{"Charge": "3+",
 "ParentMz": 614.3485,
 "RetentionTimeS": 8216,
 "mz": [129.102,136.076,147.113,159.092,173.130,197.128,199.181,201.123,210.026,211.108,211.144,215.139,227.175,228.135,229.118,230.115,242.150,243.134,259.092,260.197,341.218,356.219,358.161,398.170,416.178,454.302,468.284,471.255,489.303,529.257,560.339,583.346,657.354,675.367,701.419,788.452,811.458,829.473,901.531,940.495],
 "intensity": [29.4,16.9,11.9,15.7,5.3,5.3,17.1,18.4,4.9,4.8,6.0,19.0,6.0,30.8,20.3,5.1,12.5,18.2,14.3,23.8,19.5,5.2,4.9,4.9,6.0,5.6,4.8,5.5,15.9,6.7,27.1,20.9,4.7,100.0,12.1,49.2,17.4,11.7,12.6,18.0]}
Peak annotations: [(675.367, "y6"), (788.452, "y7"), (228.135, "b2"), (129.102, "y1-H2O"), (560.339, "y5"), (260.197, "y2"), (583.346, "b5"), (229.118, "int. EV"), (341.218, "b3"), (215.139, "int. LE-CO"), (201.123, "int. EV-CO"), (243.134, "int. LE"), (940.495, "b8"), (811.458, "b7"), (199.181, "int. LL-CO"), (489.303, "y4"), (259.092, "int. EE"), (901.531, "y8"), (242.150, "int. QL"), (147.113, "y1"), (227.175, "int. LL"), (416.178, "int. DATQ"), (454.302, "b4"), (356.219, "int. LLE"), (230.115, "int. TQ"), (358.161, "int. EVE"), (211.108, "b2-NH3"), (657.354, "y6-H2O")]
Candidates, best first:
1) VQLLEVEELIDATQLK - 99%
Mods: none; Calculated monoisotopic mass: 1840.0193 Da; Precursor mass error: +2.3 ppm; Explained intensity: 84%; Backbone bonds with an ion: 12 of 15; Protein match: Uncharacterized protein (NEMVEDRAFT_v1g223229, A7T734); Position in protein: 758-773

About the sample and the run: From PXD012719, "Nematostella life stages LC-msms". The analysed material came from Nematostella vectensis. For digestion, trypsin was used. The fragmentation method was HCD, and the measurements were made on Q Exactive.